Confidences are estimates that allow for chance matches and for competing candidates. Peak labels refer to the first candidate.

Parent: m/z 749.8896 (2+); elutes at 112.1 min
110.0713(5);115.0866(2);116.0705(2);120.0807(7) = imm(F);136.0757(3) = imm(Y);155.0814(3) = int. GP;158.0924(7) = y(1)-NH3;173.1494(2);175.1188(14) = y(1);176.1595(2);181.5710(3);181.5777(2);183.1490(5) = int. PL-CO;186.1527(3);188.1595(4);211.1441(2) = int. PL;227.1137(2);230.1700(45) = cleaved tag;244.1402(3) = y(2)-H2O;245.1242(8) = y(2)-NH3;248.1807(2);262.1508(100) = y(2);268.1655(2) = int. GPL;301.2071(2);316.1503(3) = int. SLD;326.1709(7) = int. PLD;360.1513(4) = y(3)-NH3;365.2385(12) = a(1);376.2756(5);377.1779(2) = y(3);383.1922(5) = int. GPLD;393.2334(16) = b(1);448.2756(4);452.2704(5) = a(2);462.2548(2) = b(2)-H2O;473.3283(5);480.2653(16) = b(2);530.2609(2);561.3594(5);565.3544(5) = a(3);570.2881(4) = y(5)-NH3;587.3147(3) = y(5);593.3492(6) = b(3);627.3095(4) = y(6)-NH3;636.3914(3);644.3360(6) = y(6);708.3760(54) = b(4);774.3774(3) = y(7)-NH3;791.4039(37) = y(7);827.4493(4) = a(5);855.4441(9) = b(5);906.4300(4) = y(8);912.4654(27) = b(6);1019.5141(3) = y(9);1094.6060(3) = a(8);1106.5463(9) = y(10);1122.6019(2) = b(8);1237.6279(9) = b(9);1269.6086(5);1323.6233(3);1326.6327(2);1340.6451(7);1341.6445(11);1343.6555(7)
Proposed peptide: (+229.16)-YSLDFGPLDSR (confidence 99%)
Elemental formula: C65[13C]4H104N15[15N]O21; Mass error: -1.3 ppm; Matched intensity: 84%; Bond coverage: 9 of 10; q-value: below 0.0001; From protein: Adhesion G protein-coupled receptor L3 (Adgrl3, Q80TS3); Order taken from the database: P7-L8

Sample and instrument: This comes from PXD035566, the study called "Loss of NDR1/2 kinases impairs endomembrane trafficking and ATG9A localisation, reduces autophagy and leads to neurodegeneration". The sample derives from Mus musculus. Recorded for this sample: strain: C57BL/6J background; material: hippocampus; time: postnatal day 20; extract: total proteome (phospho-enrichment flow-through), high-pH reversed-phase fraction; tmt mix: 5 control and 5 Ndr1/2 double knockout hippocampi; fraction: high-pH fraction 4. Cleaved with trypsin. The instrument in this experiment was Orbitrap Eclipse; ions were fragmented by HCD.